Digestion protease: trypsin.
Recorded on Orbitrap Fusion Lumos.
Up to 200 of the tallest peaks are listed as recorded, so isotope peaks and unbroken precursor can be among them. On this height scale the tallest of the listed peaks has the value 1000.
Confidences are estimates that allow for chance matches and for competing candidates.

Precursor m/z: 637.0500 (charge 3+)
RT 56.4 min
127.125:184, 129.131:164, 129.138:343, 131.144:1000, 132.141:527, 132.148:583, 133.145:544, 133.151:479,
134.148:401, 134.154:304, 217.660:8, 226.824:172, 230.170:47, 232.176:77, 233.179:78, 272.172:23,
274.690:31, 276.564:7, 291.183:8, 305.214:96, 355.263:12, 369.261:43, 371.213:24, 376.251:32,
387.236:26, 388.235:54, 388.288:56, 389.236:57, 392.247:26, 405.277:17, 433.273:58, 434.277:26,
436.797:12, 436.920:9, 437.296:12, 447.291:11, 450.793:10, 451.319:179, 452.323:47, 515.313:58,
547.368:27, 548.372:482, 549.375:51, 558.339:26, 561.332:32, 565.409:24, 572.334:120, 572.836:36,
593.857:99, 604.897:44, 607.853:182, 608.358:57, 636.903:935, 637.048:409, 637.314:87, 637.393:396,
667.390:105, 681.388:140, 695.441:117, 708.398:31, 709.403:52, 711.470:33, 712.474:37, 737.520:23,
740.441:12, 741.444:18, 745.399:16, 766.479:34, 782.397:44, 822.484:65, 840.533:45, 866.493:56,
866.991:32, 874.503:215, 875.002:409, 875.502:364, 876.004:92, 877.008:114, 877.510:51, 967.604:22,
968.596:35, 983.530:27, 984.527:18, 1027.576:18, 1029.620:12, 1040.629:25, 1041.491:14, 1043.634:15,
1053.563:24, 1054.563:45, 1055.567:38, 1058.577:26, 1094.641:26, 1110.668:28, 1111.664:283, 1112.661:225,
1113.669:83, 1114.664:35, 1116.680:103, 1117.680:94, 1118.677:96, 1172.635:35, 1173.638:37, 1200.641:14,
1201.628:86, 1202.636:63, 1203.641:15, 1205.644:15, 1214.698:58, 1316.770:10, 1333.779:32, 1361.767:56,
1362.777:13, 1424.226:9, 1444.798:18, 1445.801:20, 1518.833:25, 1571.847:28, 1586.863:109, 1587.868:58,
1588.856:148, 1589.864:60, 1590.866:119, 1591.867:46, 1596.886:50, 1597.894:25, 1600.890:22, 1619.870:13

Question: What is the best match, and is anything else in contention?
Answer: (+304.21)-K(+304.21)YENAFPK(+304.21) (confident)

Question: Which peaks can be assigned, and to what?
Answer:
- y1 +K(+304.21), 451.319
- y2 +P, 548.372
- y2^2, 274.690
- y3 +F, 695.441
- y4 +A, 766.479
- y7 +YEN, 1172.635
- b1 +(+304.21)-K(+304.21), 737.520
- b1^2, 369.261
- b2^2 +Y, 450.793
- b3 +E, 1029.620
- b3^2, 515.313
- b4^2 +N, 572.334
- b5 +A, 1214.698
- b5^2, 607.853
- b6 +F, 1361.767
- b6^2, 681.388
- a6, 1333.779
- p^3, 637.048
- tag ion, 305.214
- reporter ion, 127.125
- reporter ion, 129.131
- reporter ion, 129.138
- reporter ion, 131.144
- reporter ion, 132.141
- reporter ion, 132.148
- reporter ion, 133.145
- reporter ion, 133.151
- reporter ion, 134.148
- reporter ion, 134.154
- y1+i, 452.323
- y2+i, 549.375
- b4^2+i, 572.836
- b5^2+i, 608.358
- y7+i, 1173.638
- b6+i, 1362.777

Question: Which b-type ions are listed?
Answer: b1, b2, b3, b4, b5 and b6.

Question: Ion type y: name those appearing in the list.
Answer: y1, y2, y3, y4 and y7.

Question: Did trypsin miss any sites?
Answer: The sequence shows 1: after K1.

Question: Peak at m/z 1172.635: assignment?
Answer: The ion y7 gives the peak at m/z 1172.635; it corresponds to the last 7 residues (YENAFPK), charge 1+.